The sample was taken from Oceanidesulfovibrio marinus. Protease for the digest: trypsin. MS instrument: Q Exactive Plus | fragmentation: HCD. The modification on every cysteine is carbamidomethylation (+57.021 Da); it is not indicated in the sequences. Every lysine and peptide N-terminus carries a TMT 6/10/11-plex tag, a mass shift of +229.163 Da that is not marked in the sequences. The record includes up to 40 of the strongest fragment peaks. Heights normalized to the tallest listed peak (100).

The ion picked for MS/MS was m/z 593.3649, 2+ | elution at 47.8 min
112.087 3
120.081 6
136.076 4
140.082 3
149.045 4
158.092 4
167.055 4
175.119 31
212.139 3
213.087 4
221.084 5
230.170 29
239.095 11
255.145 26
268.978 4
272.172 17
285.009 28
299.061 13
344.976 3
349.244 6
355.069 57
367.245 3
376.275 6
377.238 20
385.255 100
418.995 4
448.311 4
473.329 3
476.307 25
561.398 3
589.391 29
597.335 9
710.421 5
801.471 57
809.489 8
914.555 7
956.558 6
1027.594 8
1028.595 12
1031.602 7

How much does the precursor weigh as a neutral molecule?
1184.715 Da, i.e. (m/z − 1.00728) × 2.

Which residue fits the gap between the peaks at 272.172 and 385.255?
That is a gap of 113.083, so it matches leucine or isoleucine (L/I) (residue mass 113.084).

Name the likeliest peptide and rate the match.
FVIPDIPR
Assignment confidence: 0.99
Other candidates: none

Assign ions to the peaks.
ion	m/z
y3+	385.255
b5+	801.471
y1+	175.119
b3+	589.391
intact tag	230.170
y2-NH3+	255.145
b2+	476.307
b1+	377.238
y2+	272.172
y5+	597.335
y7+	809.489
b6+	914.555
Imm-F	120.081
a1+	349.244
y6+	710.421
a2+	448.311
internal-PD	213.087
y1-NH3+	158.092
a3+	561.398
y3-H2O+	367.245
Imm-R-NH3	112.087

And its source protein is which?
Glycosyltransferase (DQK91_03555, A0A6P1ZKB6), residues 151 to 158.